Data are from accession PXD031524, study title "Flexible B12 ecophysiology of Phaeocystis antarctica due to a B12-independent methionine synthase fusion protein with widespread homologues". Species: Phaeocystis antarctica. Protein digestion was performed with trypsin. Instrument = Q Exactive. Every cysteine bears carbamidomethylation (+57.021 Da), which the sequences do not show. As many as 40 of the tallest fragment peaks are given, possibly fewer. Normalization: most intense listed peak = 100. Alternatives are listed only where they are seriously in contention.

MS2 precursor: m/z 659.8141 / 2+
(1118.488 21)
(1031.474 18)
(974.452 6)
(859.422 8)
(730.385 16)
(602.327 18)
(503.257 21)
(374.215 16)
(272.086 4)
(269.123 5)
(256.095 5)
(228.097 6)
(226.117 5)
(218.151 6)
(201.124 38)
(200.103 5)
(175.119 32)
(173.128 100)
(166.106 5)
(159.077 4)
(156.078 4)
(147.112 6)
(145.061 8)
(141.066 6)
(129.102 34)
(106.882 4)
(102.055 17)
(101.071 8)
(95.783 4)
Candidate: SLSGDEQVEAQR
Chance of being right: 0.99
Formula: C52H87N17O23 | Precursor error: -1.8 ppm | Explained intensity: 72% | Precursor neutral mass: 1317.614 Da
Peak assignments: Q immonium = 101.071, E immonium = 102.055, internal SG = 145.061, a2 = 173.128, y1 = 175.119, internal AQ = 200.103, b2 = 201.124, y3 = 374.215, y4 = 503.257, y5 = 602.327, y6 = 730.385, y7 = 859.422, y8 = 974.452, y9 = 1031.474